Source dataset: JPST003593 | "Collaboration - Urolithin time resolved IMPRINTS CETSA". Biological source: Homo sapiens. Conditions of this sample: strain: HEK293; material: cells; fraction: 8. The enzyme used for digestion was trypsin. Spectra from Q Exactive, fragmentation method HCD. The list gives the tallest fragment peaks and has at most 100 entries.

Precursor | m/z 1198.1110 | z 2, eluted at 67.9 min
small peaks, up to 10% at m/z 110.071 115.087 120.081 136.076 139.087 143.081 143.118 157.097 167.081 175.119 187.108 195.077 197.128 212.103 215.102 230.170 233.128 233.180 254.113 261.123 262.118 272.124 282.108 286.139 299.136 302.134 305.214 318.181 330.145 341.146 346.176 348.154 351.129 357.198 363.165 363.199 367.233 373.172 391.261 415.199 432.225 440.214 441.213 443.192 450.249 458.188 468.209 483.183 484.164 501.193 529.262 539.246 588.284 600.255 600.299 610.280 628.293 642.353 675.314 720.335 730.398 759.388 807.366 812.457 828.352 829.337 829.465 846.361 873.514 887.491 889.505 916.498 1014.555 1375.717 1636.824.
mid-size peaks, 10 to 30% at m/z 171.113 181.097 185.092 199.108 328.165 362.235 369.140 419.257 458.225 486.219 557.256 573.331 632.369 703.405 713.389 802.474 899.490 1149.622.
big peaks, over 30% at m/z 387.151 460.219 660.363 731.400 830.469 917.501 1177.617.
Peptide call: (tmtpro)-GGPGSAVSPYPTFNPSSDVAAL [very high]
Share of listed intensity explained: 80%; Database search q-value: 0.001; Protein match: Annexin A1 (ANXA1, P04083); Organism: Homo sapiens; Peptide ends: one end was not made by the enzyme; Order not shown by the fragments: P3-G4, P11-T12, F13-N14, P15-L22
Labelled peaks:
115.087: int. AA-CO
120.081: immonium F
136.076: immonium Y
143.081: int. AA
143.118: int. AV-CO
157.097: int. SP-CO
167.081: int. SP-H2O
171.113: int. AV
181.097: int. PT-H2O
185.092: int. SP
187.108: int. VS
199.108: int. PT
212.103: int. NP
215.102: int. DV
233.128: int. PY-CO
254.113: int. PSS-H2O
261.123: int. PY
262.118: int. FN
272.124: int. PSS
286.139: int. DVA
299.136: int. NPS
302.134: int. SDV
305.214: whole tag
328.165: int. PTF-H2O
330.145: int. SPY-H2O
346.176: int. PTF
348.154: int. SPY
362.235: b1
363.165: int. TFN
373.172: int. SDVA
387.151: int. PSSD
391.261: a2
419.257: b2
460.219: int. PTFN
486.219: int. PSSDV
557.256: int. PSSDVA
573.331: b4
632.369: a5
642.353: b5-H2O
660.363: b5
703.405: a6
713.389: b6-H2O
720.335: int. PYPTFN
731.400: b6
759.388: y8
802.474: a7
812.457: b7-H2O
830.469: b7
889.505: a8
899.490: b8-H2O
917.501: b8
1014.555: b9
1149.622: a10
1177.617: b10
1375.717: b12
1636.824: b14